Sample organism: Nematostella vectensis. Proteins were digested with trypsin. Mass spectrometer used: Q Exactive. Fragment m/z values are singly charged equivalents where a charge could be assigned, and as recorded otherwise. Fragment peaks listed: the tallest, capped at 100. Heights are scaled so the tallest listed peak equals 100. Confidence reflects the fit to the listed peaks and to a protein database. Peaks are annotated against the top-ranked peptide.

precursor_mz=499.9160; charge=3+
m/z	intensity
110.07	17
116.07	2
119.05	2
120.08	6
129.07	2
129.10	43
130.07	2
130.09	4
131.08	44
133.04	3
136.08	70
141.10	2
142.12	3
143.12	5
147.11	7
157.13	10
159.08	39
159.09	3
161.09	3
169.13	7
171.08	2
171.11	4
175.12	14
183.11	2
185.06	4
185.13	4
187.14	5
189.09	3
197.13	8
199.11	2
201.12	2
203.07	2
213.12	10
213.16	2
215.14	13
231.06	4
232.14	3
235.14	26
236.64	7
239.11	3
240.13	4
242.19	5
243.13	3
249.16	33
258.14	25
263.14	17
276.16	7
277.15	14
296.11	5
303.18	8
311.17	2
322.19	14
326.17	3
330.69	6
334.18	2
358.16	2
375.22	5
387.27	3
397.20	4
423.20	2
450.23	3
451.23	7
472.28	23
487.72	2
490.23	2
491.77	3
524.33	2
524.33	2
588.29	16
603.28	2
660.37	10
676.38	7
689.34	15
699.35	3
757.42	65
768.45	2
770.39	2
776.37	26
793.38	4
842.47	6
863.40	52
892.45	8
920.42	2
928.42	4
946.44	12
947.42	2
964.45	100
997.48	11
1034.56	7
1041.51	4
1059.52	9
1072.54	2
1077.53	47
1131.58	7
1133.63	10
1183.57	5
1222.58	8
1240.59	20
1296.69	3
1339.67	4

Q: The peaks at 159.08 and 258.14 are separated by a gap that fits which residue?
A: The observed gap, 99.06, agrees with the residue mass of valine (V), 99.07.

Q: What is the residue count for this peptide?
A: It has 13 residues.

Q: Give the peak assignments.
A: 175.12 y1 | 322.19 y2 | 451.23 y3 | 588.29 y4 | 689.34 y5 | 776.37 y6 | 863.40 y7 | 964.45 y8 | 1077.53 y9 | 1240.59 y10 | 1339.67 y11 | 159.08 b2 | 258.14 b3 | 423.20 y7-H2O 2+ | 946.44 y8-H2O | 947.42 y8-NH3 | 1059.52 y9-H2O | 1222.58 y10-H2O | 240.13 b3-H2O | 131.08 a2 | 143.12 internal AV-CO | 161.09 internal TS-CO | 171.08 internal TS-H2O | 171.11 internal AV | 187.14 internal LT-CO | 189.09 internal TS | 197.13 internal LT-H2O | 215.14 internal LT | 235.14 internal VY-CO | 239.11 internal TH | 249.16 internal YL-CO | 263.14 internal VY | 277.15 internal YL | 334.18 internal AVY | 110.07 imm(H) | 120.08 imm(F) | 136.08 imm(Y)

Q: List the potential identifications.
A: SAVYLTSSTHEFR
Confidence in the match: 0.99

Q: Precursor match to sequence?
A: By calculation the m/z is 499.9159, which means an error of +0.1 ppm.

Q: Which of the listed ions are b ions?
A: b2 and b3.